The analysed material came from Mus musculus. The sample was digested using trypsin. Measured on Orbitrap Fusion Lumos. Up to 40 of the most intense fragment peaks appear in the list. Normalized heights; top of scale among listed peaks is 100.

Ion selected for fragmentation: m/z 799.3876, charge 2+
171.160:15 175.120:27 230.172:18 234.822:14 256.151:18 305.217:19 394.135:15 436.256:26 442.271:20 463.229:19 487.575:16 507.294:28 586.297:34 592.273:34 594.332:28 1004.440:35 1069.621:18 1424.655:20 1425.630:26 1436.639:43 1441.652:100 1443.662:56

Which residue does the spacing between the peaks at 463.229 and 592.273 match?
The gap equals 129.044 and corresponds to glutamate (E), which has a residue mass of 129.043.

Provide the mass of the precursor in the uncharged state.
1596.761 Da, i.e. (m/z − 1.00728) × 2.

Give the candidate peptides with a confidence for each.
[+304.2071]-MASPWEESSNR
Certainty: very strong, 99%

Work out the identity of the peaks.
175.120 (y1) | 305.217 (whole tag) | 436.256 (b1) | 463.229 (y4) | 507.294 (b2) | 592.273 (y5) | 594.332 (b3) | 1004.440 (y8)

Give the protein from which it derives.
Palmdelphin (Palmd, Q9JHU2), residues 347 to 357.

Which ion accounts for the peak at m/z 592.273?
The signal at m/z 592.273 is annotated y5: the last 5 residues (ESSNR), charge 1+.

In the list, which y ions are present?
y1, y4, y5 and y8.

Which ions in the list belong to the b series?
b1, b2 and b3.